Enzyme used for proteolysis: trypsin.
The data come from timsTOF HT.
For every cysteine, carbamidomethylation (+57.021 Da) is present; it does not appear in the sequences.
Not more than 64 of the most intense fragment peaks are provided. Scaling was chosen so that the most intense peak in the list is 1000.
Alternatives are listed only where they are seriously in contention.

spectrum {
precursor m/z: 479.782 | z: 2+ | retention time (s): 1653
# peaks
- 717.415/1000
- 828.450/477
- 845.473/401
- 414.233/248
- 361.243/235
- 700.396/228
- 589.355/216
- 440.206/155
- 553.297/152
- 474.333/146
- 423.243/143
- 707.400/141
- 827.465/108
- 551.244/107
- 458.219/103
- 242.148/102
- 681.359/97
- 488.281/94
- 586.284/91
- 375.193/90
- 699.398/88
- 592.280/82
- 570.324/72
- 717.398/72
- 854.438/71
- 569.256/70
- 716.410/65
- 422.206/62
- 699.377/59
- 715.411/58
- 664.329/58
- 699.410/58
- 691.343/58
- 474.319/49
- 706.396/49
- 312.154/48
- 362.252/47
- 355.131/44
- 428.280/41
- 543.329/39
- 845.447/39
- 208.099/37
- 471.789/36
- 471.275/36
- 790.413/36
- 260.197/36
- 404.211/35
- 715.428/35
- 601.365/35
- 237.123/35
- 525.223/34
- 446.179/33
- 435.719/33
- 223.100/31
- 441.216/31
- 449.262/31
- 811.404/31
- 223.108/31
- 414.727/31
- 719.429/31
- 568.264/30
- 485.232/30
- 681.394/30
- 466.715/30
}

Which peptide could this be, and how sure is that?
IQQDITIK
Certainty: 99%

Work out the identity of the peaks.
y2 +IK	260.197
y3 +T	361.243
y4 +I	474.333
y5 +D	589.355
y6 +Q	717.415
y7 +Q	845.473
y7++	423.243
b2 +IQ	242.148
b4 +QD	485.232
b6 +IT	699.377
y6-H2O	699.410
y6-NH3	700.396
y7-H2O	827.465
y7-NH3	828.450
y7-H2O++	414.233
y7-NH3++	414.727
b6-H2O	681.359
parent-NH3++	471.275

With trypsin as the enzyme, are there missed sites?
Zero.

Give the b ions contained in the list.
b2, b4 and b6.

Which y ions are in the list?
y2, y3, y4, y5, y6 and y7.

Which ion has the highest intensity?
You are looking at y6 at m/z 717.415, which corresponds to the last 6 residues (QDITIK), charge 1+.